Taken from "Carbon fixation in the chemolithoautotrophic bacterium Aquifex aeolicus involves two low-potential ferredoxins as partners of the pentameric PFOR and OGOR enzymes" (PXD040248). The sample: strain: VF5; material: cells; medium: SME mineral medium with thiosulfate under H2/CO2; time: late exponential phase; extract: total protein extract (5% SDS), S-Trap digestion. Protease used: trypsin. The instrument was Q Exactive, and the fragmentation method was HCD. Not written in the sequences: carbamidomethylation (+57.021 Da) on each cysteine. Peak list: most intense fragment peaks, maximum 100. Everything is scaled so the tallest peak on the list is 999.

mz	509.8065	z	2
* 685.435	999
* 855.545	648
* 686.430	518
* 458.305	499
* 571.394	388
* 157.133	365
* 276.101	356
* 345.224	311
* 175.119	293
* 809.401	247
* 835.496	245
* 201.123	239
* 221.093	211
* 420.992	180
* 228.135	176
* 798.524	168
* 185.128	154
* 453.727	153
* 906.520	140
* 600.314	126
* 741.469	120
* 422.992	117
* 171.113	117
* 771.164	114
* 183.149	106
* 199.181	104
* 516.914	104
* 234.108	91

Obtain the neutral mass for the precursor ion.
In daltons, 1017.598, from (m/z − 1.00728) × 2.

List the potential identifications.
YGINIIGLR
Chance of being right: 99%

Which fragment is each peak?
175.119,y1
345.224,y3
458.305,y4
571.394,y5
685.435,y6
798.524,y7
855.545,y8
221.093,b2
171.113,internal-GI
228.135,internal-IN

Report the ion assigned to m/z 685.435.
mz=685.435; ion=y6; description=the last 6 residues (NIIGLR), charge 1+

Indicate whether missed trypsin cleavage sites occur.
Missed sites: 0.

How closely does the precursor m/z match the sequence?
The calculated m/z comes out at 509.8058, for an error of +1.3 ppm.